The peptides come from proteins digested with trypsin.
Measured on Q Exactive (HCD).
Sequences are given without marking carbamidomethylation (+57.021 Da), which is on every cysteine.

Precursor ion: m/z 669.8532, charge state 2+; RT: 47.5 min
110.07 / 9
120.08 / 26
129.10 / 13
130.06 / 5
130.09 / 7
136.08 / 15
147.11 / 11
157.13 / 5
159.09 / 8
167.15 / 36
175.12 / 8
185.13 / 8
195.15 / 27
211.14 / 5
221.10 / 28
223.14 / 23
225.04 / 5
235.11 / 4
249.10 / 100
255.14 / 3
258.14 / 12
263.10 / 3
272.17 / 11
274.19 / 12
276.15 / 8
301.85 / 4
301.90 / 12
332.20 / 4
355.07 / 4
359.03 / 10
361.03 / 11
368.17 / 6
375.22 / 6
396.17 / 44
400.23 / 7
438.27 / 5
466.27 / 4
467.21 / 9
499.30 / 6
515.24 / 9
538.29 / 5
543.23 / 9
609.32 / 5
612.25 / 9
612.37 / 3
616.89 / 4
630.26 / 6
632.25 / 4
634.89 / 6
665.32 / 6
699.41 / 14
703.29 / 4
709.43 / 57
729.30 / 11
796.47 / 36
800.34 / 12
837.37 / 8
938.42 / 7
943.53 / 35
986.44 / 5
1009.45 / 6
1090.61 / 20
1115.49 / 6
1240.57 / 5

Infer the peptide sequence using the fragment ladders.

Neutral mass 1337.692 Da (precursor m/z 669.8532, 2+).

y series, read from the C-terminus, beginning at water plus a proton (19.018):
y1 175.12: +156.10 = R
y2 272.17: +97.05 = P
y3 400.23: +128.06 = Q
y4 499.30: +99.07 = V
y5 612.37: +113.07 = L/I
y6 709.43: +97.06 = P
y7 796.47: +87.04 = S
y8 943.53: +147.06 = F
y9 1090.61: +147.08 = F
Subtracting the last y ion from MH+: 248.09 = a gap that fits M(+15.99) + T (order open)

b series, N-terminal end first, starting from the mass of a proton (1.007):
b2 249.10: +248.09 = a gap that fits M(+15.99) + T (order open)
b3 396.17: +147.07 = F
b4 543.23: +147.06 = F
b5 630.26: +87.03 = S

From these steps alone: [248.09]FFSPLVQPR. Read L as L or I.

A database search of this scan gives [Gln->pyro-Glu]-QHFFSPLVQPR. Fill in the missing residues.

- [Gln->pyro-Glu]-QH: calculated 248.091, observed 248.09
Calculated mass 1337.688 Da; observed 1337.692 Da.

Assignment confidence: 99%
Ions assigned: 110.07 (imm H), 120.08 (imm F), 175.12 (y1), 211.14 (int PL), 221.10 (a2), 235.11 (int FS), 249.10 (b2), 255.14 (y2-NH3), 272.17 (y2), 368.17 (a3), 396.17 (b3), 400.23 (y3), 438.27 (int PLVQ), 499.30 (y4), 515.24 (a4), 543.23 (b4), 612.25 (b5-H2O), 612.37 (y5), 630.26 (b5), 709.43 (y6), 796.47 (y7), 943.53 (y8), 1090.61 (y9)